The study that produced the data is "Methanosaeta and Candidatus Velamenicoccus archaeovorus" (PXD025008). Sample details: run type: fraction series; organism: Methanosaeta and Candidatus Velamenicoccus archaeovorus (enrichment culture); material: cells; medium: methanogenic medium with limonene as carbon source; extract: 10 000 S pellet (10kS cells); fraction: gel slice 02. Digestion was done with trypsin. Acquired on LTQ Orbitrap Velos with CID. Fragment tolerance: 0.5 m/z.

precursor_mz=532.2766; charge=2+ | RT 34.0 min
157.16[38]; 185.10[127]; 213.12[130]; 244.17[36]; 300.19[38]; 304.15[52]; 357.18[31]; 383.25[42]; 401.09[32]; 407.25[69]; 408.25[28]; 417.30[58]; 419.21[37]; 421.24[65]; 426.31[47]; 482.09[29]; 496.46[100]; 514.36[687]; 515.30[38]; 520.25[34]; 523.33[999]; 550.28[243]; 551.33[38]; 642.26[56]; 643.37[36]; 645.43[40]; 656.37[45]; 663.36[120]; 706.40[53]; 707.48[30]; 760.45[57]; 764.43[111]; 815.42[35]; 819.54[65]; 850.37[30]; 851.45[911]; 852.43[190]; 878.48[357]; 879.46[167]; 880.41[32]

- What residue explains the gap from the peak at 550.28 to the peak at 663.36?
  Gap of 113.08 observed, consistent with residue mass 113.08 for leucine or isoleucine (L/I).

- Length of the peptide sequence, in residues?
  A total of 9 residues.

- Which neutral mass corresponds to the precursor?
  Neutral mass: 1062.539 Da; formula: (m/z − 1.00728) × 2.

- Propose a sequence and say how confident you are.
  VLSTLEMDR - 99%

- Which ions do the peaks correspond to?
  157.16,y(1)-H2O+
185.10,a(2)+
213.12,b(2)+
300.19,b(3)+
383.25,b(4)-H2O+
421.24,y(3)+
426.31,y(7)++
496.46,b(5)-H2O+
514.36,b(5)+
515.30,b(5)+ isotope
523.33,precursor-H2O++
550.28,y(4)+
551.33,y(4)+ isotope
643.37,b(6)+
645.43,y(5)-H2O+
663.36,y(5)+
764.43,y(6)+
851.45,y(7)+
852.43,y(7)+ isotope

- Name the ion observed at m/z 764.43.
  m/z 764.43 represents y(6)+, namely the last 6 residues (TLEMDR), charge 1+.

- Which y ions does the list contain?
  y3, y4, y5, y6 and y7.

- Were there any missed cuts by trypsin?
  No missed cleavages.